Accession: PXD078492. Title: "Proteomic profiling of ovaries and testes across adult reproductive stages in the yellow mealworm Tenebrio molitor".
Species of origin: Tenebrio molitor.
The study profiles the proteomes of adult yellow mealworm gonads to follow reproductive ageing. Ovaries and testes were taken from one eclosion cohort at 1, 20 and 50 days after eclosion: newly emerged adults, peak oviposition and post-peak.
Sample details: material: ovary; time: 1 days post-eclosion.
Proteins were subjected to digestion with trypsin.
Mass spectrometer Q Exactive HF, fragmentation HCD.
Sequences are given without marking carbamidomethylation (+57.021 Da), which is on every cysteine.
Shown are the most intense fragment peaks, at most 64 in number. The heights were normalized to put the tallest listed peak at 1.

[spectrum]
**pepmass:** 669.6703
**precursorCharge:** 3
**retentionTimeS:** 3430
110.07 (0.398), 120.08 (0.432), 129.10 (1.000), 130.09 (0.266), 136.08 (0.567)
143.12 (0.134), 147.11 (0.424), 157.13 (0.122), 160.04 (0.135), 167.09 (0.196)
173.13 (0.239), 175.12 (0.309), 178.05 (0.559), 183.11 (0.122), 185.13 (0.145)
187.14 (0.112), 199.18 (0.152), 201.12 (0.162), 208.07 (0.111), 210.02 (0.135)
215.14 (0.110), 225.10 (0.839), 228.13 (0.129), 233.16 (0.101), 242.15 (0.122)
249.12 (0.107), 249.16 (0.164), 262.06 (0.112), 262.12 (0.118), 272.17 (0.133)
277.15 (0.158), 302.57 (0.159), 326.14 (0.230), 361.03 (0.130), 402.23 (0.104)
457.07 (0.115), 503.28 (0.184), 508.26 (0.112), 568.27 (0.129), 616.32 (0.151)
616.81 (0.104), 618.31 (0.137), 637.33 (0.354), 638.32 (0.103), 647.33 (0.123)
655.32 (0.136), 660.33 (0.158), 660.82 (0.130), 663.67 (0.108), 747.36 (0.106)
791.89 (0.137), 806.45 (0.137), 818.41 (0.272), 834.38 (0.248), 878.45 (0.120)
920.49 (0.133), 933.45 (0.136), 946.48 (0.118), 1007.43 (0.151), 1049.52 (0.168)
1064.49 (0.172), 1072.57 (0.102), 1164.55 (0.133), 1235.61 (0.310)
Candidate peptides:
- SHTVTFVADENGYRPSVK | 99%
Modifications: none | Elemental formula: C88H135N25O29 | Monoisotopic mass: 2005.9858 Da | Protein match: Uncharacterized protein (GEV33_010524, A0A8J6HDV0) | Measured neutral mass: 2005.989 Da | Stretches of unproven order: S1-H2, T5-V7, G12-V17
Labelled peaks:
mz,ion
110.07,immonium H
120.08,immonium F
129.10,y1-H2O
130.09,y1-NH3
136.08,immonium Y
147.11,y1
225.10,b2
326.14,b3
508.26,b5-H2O
618.31,y11²⁺
655.32,b6-H2O
663.67,p-H2O³⁺
791.89,y14²⁺
806.45,y7
920.49,y8
1049.52,y9
1164.55,y10
1235.61,y11